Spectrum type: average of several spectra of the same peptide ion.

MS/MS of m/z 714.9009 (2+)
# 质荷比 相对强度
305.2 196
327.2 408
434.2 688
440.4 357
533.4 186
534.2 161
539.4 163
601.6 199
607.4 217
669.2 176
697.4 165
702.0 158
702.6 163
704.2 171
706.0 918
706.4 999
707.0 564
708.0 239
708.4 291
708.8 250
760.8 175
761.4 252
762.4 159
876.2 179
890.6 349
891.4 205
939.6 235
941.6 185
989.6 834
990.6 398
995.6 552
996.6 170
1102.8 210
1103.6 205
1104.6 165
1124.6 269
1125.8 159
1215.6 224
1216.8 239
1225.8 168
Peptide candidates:
  NVLIVEDIVETGK [99%]
Residues the ladder does not order: N1-V2, D7-I8, G12-K13
Identified fragments:
m/z 305.2: y3 +TGK
m/z 434.2: y4 +E
m/z 533.4: y5 +V
m/z 761.4: y7 +DI
m/z 890.6: y8 +E
m/z 989.6: y9 +V
m/z 1102.8: y10 +I
m/z 1215.6: y11 +L
m/z 327.2: b3 +NVL
m/z 440.4: b4 +I
m/z 539.4: b5 +V
m/z 995.6: b9
m/z 1124.6: b10 +E
m/z 1225.8: b11 +T
m/z 706.0: precursor-H2O(2+)
m/z 762.4: y7 13C
m/z 891.4: y8 13C
m/z 990.6: y9 13C
m/z 996.6: b9 13C

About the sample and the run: Sample organism: Danio rerio. The method of fragmentation was CID. Fragment m/z values are accurate only to about 0.5.